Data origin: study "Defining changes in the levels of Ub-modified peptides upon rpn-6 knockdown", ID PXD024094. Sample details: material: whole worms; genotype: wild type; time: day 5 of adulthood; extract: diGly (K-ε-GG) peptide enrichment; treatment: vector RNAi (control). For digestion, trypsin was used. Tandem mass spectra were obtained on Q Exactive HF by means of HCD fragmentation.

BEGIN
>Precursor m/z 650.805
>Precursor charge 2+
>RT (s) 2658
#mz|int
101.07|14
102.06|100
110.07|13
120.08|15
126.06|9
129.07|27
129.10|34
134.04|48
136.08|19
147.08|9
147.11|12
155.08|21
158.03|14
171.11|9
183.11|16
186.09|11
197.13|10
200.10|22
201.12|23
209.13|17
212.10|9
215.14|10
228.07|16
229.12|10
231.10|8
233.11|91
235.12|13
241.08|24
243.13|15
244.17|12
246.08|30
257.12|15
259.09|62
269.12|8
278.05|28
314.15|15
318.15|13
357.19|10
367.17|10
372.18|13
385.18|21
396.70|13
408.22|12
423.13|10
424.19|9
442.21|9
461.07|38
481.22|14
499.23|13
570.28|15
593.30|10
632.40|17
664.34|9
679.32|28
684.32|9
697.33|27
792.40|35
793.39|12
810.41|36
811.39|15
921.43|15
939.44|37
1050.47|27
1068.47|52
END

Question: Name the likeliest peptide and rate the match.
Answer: {"GAAGGAGGPTIEEVD": 0.99}

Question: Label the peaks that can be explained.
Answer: 101.07: a2, 102.06: imm E, 129.07: b2, 134.04: y1, 155.08: GP internal, 186.09: AGG internal, 197.13: TI-H2O internal, 200.10: b3, 201.12: EV-CO internal, 212.10: GGP internal, 215.14: TI internal, 229.12: EV internal, 231.10: EE-CO internal, 233.11: y2, 241.08: EE-H2O internal, 243.13: IE internal, 257.12: b4, 259.09: EE internal, 314.15: b5, 357.19: a6, 367.17: b6-H2O, 372.18: IEE internal, 385.18: b6, 424.19: b7-H2O, 442.21: b7, 481.22: b8-H2O, 499.23: b8, 570.28: PTIEE internal, 679.32: b10-H2O, 697.33: b10, 792.40: b11-H2O, 810.41: b11

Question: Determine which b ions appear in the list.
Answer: b2, b3, b4, b5, b6, b7, b8, b10 and b11.

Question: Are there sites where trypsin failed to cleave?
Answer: No, none.